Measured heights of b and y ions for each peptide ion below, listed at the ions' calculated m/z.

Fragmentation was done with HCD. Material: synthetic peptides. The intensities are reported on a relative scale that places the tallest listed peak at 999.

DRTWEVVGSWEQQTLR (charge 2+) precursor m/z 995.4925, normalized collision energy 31
175.12 243 y1
272.14 91 b2
288.20 38 y2
373.18 36 b3
389.25 31 y3
517.31 28 y4
559.26 38 b4
645.37 180 y5
688.30 155 b5
774.41 31 y6
787.37 79 b6
886.44 120 b7
937.98 999 y15^2
943.46 54 b8
960.49 78 y7
1030.50 72 b9
1047.52 67 y8
1104.54 295 y9
1203.61 193 y10
1216.57 44 b10
1302.68 194 y11
1345.62 127 b11
1431.72 71 y12
1473.68 50 b12
1601.73 33 b13
1617.80 53 y13
1702.78 24 b14
1718.85 67 y14
1815.87 31 b15

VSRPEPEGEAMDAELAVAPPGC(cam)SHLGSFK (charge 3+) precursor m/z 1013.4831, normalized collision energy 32
147.11 33 y1
187.11 19 b2
343.21 59 b3
438.23 49 y4
491.24 15 b9^2
526.75 57 b10^2
545.26 105 y10^2
551.32 40 y5
569.30 65 b5
592.27 31 b11^2
593.79 700 y11^2
629.31 65 y12^2
649.79 160 b12^2
685.31 205 b13^2
688.38 43 y6
749.83 397 b14^2
775.41 35 y7
795.40 47 b7
806.37 172 b15^2
841.89 193 b16^2
852.42 23 b8
891.42 38 b17^2
926.94 16 b18^2
935.44 27 y8
975.47 17 b19^2
981.46 107 b9
992.46 121 y9
1052.50 103 b10
1052.50 103 b21^2
1089.51 246 y10
1183.54 81 b11
1186.57 999 y11
1257.60 222 y12
1298.57 96 b12
1356.67 84 y13
1369.61 53 b13
1427.71 52 y14
1498.65 115 b14
1611.73 28 b15
1682.77 26 b16
1781.84 31 b17
1852.87 71 b18

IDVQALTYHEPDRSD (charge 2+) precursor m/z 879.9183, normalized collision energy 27
377.18 199 y3
456.25 196 b4
527.28 360 b5
589.26 416 y5
616.78 195 y10^2
640.37 190 b6
716.33 194 y12^2
718.30 224 y6
765.86 999 y13^2
823.38 301 y14^2
855.36 290 y7
1018.42 415 y8
1119.47 627 y9
1170.58 291 b10
1232.55 243 y10
1303.59 306 y11

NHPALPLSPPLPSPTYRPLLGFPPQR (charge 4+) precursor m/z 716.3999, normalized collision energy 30
175.12 45 y1
252.11 119 b2
315.67 48 b6^2
415.73 18 b8^2
420.20 51 b4
464.26 38 b9^2
497.28 35 y4
512.78 35 b10^2
514.62 51 y13^3
533.28 396 b5
575.99 57 y15^3
630.34 14 b6
678.38 980 y18^3
701.37 35 y6
722.91 16 y12^2
743.42 92 b7
771.43 223 y13^2
814.46 55 y7
814.95 88 y14^2
830.45 277 b8
863.48 999 y15^2
920.02 84 y16^2
968.54 457 y17^2
1017.07 136 y18^2
1024.59 16 y9
1060.59 45 y19^2
1137.64 32 b11

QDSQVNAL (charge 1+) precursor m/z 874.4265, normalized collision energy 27
244.09 247 b2
317.18 144 y3
331.12 514 b3
416.25 80 y4
459.18 999 b4
544.31 52 y5
558.25 717 b5
631.34 55 y6
672.29 292 b6
743.33 373 b7

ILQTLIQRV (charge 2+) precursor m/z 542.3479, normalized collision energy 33
118.09 23 y1
227.18 253 b2
274.19 57 y2
355.23 83 b3
402.25 255 y3
429.26 19 y7^2
456.28 33 b4
515.33 406 y4
628.41 295 y5
729.46 742 y6
857.52 999 y7
970.60 214 y8

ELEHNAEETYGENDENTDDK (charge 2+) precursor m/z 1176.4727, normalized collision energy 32
147.11 283 y1
243.13 194 b2
262.14 915 y2
377.17 300 y3
478.21 525 y4
509.24 517 b4
592.26 477 y5
623.28 486 b5
694.32 590 b6
721.30 541 y6
823.36 520 b7
836.33 300 y7
950.37 471 y8
952.40 337 b8
990.89 458 y17^2
1045.91 147 b18^2
1079.41 157 y9
1136.43 999 y10
1216.51 153 b10
1299.50 452 y11
1400.54 376 y12
1529.59 232 y13
1729.67 293 y15
1843.71 226 y16

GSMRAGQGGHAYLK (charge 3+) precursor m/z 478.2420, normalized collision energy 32
145.06 75 b2
147.11 389 y1
216.60 10 b4^2
260.20 130 y2
280.63 15 b6^2
316.18 146 y5^2
344.69 32 y6^2
373.20 62 y7^2
423.26 112 y3
432.20 59 b4
465.74 11 y9^2
470.21 700 b10^2
494.30 245 y4
503.24 34 b5
505.73 999 b11^2
560.26 154 b6
579.31 47 y11^2
587.26 544 b12^2
631.36 94 y5
643.81 106 b13^2
644.83 210 y12^2
688.32 113 b7
745.40 213 y7
802.36 297 b9
939.42 25 b10
1010.46 14 b11

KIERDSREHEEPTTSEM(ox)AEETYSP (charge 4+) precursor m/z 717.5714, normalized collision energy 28
116.07 999 y1
203.10 478 y2
570.28 33 b14^3
640.82 62 b10^2
691.32 298 b17^3
705.34 256 b11^2
715.00 212 b18^3
758.01 305 b19^3
801.02 248 b20^3
804.39 74 b13^2
834.71 161 b21^3
854.92 95 b14^2
889.06 100 b22^3
898.43 85 b15^2
918.07 171 b23^3
962.95 209 b16^2
1036.47 138 b17^2
1071.99 93 b18^2
1136.51 84 b19^2
1201.03 90 b20^2

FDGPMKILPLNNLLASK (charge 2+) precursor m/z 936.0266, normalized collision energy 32
147.11 138 y1
234.14 360 y2
263.10 50 b2
305.18 403 y3
320.12 65 b3
417.18 50 b4
418.27 290 y4
500.27 26 b9^2
531.35 73 y5
548.22 125 b5
556.81 18 b10^2
613.83 154 b11^2
645.39 73 y6
670.86 460 b12^2
676.31 196 b6
727.40 267 b13^2
759.44 83 y7
776.47 65 y14^2
783.94 21 b14^2
789.40 438 b7
804.98 410 y15^2
819.46 18 b15^2
862.49 48 y16^2
872.52 48 y8
902.48 677 b8
969.57 999 y9
999.53 16 b9
1082.66 580 y10
1112.62 93 b10
1195.74 366 y11
1226.66 68 b11
1323.84 101 y12
1340.70 92 b12
1453.79 60 b13
1566.87 53 b14
1637.91 46 b15

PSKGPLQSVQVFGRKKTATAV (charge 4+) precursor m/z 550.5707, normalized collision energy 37
118.09 345 y1
157.10 305 b3^2
185.09 176 b2
189.12 390 y2
234.13 163 b5^2
290.17 122 y3
290.68 207 b6^2
313.19 273 b3
370.21 184 b4
462.26 119 y5
580.35 233 b6
589.36 348 y11^2
653.39 738 y12^2
702.92 274 y13^2
708.40 161 b7
746.44 999 y14^2
795.44 170 b8
810.47 316 y15^2
931.57 220 y9
944.04 340 y18^2
1078.64 368 y10

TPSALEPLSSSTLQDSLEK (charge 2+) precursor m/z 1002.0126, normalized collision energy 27
199.11 90 b2
286.14 57 b3
357.18 191 b4
470.26 187 b5
476.27 49 y4
599.30 491 b6
702.86 125 y13^2
719.36 49 y6
767.39 53 y14^2
1020.52 88 y9
1107.55 91 y10
1194.58 151 y11
1404.72 999 y13
1533.76 258 y14